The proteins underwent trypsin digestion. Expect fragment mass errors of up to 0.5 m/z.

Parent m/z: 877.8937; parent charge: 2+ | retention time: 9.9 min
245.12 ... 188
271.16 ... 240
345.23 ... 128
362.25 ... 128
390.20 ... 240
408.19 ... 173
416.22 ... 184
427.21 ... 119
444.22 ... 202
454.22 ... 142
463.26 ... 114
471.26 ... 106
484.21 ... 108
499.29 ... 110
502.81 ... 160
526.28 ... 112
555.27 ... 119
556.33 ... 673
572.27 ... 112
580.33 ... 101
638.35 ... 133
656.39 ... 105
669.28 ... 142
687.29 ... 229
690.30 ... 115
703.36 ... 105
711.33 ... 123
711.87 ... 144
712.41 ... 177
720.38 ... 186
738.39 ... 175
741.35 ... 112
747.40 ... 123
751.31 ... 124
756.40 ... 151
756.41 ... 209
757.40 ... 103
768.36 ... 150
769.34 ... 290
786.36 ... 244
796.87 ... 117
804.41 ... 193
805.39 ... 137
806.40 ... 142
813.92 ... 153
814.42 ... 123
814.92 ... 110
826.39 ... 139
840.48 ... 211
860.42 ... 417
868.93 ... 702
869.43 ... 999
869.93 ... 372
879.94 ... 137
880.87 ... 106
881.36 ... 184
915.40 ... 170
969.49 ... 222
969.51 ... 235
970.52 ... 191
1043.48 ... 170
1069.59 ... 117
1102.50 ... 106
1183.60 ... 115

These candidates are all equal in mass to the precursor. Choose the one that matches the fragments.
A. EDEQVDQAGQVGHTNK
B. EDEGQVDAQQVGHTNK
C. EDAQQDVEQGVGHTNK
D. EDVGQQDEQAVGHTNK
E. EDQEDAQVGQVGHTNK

C.

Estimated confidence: good
Peak labels: {"362.25": "y3 +TNK", "499.29": "y4 +H", "556.33": "y5 +G", "712.41": "y7 +GV", "840.48": "y8 +Q", "969.51": "y9 +E", "1183.60": "y11 +DV", "656.39": "y12^2+ +Q", "720.38": "y13^2+ +Q", "245.12": "b2 +ED", "444.22": "b4 +AQ", "572.27": "b5 +Q", "687.29": "b6 +D", "786.36": "b7 +V", "915.40": "b8 +E", "1043.48": "b9 +Q", "345.23": "y3-NH3", "638.35": "y6-NH3", "427.21": "b4-NH3", "555.27": "b5-NH3", "669.28": "b6-H2O", "768.36": "b7-H2O", "769.34": "b7-NH3", "416.22": "a4", "868.93": "prec-H2O^2+"}